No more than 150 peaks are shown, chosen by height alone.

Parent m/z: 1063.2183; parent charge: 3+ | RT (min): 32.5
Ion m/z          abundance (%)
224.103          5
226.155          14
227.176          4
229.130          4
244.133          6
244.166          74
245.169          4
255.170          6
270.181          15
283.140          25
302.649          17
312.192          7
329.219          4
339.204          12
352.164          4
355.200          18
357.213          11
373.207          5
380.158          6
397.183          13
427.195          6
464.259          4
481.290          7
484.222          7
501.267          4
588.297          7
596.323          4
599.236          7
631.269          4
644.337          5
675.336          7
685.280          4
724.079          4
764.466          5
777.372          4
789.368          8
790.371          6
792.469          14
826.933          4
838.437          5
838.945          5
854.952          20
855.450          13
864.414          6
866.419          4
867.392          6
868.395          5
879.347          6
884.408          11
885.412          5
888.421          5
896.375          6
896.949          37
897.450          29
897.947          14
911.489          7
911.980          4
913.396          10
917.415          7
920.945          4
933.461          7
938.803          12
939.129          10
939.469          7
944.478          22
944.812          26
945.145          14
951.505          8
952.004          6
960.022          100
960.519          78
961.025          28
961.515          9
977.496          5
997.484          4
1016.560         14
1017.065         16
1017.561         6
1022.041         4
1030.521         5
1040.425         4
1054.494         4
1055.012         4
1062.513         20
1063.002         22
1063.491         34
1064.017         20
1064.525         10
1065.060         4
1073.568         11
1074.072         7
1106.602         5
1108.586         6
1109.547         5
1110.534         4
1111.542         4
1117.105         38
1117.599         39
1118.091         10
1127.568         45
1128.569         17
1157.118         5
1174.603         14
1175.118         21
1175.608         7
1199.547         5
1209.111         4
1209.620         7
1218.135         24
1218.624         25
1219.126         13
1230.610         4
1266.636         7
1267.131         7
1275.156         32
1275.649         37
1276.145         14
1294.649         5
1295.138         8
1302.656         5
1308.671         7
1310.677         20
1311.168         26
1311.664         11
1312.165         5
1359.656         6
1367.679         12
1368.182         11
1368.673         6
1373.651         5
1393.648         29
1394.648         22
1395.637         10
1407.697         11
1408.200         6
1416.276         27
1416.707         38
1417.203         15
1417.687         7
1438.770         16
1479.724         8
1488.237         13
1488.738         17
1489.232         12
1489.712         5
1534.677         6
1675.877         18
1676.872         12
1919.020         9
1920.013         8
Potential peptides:
  LVGSPNANSDSNLPLGGRPTIPLQNSSQEPK (almost certain)
Backbone bonds with an ion: 24 of 30
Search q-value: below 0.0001
Taxon: Echinococcus multilocularis
Order not shown by the fragments: L1-V2, G16-R18, P19-I21, P30-K31
Explained peaks: 960.022 y18++, 960.519 y18++ iso1, 244.166 y2, 1127.568 y10, 1117.599 y21++ iso1, 1117.105 y21++, 1275.649 y24++ iso1, 1275.156 y24++, 961.025 y18++ iso2, 1311.168 y25++ iso1, 283.140 int. PNA, 1218.135 y23++, 1310.677 y25++, 854.952 y16++, 355.200 y3-H2O, 1488.738 y29++ iso1, 1128.569 y10 iso1, 1017.065 y19++ iso1, 1438.770 y13, 270.181 b3, 1276.145 y24++ iso2, 226.155 y2-H2O, 1016.560 y19++, 1174.603 y22++, 1488.237 y29++, 397.183 int. PNAN, 855.450 y16++ iso1, 1489.232 y29++ iso2, 1367.679 y26++, 339.204 b4-H2O, 1368.182 y26++ iso1, 1311.664 y25++ iso2, 1407.697 y27-NH3++, 357.213 b4, 1073.568 y20++, 1919.020 y18, 789.368 y7, 951.505 y18-NH3++, 1479.724 b15, 1920.013 y18 iso1, 312.192 int. PTI, 1209.620 y23-NH3++, 911.489 y17++, 1267.131 y24-NH3++ iso1, 588.297 y5, 481.290 int. PLGGR, 917.415 y8, 675.336 y6, 1266.636 y24-NH3++, 1074.072 y20++ iso1, 1017.561 y19++ iso2, 1408.200 y27-NH3++ iso1, 790.371 y7 iso1, 952.004 y18-NH3++ iso1, 1368.673 y26++ iso2, 1108.586 y21-NH3++, 1312.165 y25++ iso3, 1030.521 y9, 1109.547 y10-H2O, 373.207 y3, 1209.111 y23-H2O++, 501.267 y4, 1111.542 y10-NH3 iso1, 329.219 a4, 1110.534 y10-NH3, 245.169 y2 iso1, 1022.041 b21-H2O++, 1065.060 y20-NH3++

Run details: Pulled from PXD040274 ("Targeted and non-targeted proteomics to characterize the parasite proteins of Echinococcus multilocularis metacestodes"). This sample is of Echinococcus multilocularis origin. Sample details: material: metacestode vesicle tissue; method: nanoLC C18, Q Exactive, data-dependent label-free. Protein cleavage by trypsin. The spectra were recorded with HCD fragmentation.